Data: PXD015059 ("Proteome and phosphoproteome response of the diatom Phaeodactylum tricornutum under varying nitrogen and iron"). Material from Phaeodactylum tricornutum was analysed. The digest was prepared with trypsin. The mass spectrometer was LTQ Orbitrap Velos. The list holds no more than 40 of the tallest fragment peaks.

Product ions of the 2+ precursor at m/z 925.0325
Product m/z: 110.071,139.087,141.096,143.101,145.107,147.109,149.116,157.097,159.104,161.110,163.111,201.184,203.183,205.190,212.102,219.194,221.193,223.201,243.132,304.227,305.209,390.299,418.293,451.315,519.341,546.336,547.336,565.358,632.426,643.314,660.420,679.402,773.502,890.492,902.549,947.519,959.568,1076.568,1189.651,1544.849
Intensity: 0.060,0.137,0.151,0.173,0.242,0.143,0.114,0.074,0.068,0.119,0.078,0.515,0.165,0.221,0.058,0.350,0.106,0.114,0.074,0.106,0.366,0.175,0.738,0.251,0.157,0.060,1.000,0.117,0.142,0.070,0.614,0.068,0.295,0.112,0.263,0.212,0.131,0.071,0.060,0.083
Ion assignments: y1 +K[iTRAQ8plex] 451.32, y2 +N 565.36, y3 +N 679.40, y5 +PN 890.49, y6 +G 947.52, y7 +Q[Deamidated] 1076.57, y8 +L 1189.65, b1 +[iTRAQ8plex]-I 418.29, b2 +E 547.34, b3 +L 660.42, b4 +L 773.50, b5 +Q[Deamidated] 902.55, b6 +G 959.57, a1 390.30, a2 519.34, a3 632.43, internal-PN 212.10, internal-EL 243.13, intact tag 305.21
Sequence: [iTRAQ8plex]-IELLQ[Deamidated]GPNNNK[iTRAQ8plex] (99%)
Mods: an iTRAQ 8-plex tag on the N-terminus, deamidation on Q5 and an iTRAQ 8-plex tag on K11; Elemental formula: C67[13C]14H137N21[15N]2O25; Calculated monoisotopic mass: 1848.0566 Da; Precursor mass error: -3.3 ppm; Matched intensity: 61%; Bond coverage: 9 of 10; Neutral mass: 1848.050 Da